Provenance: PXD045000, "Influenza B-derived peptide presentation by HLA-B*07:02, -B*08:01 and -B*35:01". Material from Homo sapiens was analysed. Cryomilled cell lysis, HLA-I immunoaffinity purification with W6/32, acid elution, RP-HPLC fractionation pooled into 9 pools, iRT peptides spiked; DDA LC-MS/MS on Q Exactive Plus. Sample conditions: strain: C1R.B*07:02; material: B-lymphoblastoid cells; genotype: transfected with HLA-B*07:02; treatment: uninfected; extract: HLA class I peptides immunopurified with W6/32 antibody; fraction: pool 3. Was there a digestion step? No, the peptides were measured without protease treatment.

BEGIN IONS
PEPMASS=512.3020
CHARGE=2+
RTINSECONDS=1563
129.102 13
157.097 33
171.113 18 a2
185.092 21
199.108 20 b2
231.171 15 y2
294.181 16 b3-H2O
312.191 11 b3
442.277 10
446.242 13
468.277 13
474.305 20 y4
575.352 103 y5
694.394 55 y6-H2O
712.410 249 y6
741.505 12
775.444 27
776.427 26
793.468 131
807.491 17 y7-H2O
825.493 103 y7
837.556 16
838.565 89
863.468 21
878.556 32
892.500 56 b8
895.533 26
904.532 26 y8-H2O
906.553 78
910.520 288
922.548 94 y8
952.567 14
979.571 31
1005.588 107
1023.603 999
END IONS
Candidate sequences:
* TPLHTSRVL, 99%
Mods: none; Molecular formula: C45H78N14O13; Calculated monoisotopic mass: 1022.5873 Da; Error: +2.1 ppm; Intensity explained: 29%; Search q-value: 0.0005; Protein: MAP kinase-activated protein kinase 2 (MAPKAPK2, P49137); Taxon: Homo sapiens; Residues whose order the peaks leave open: S6-R7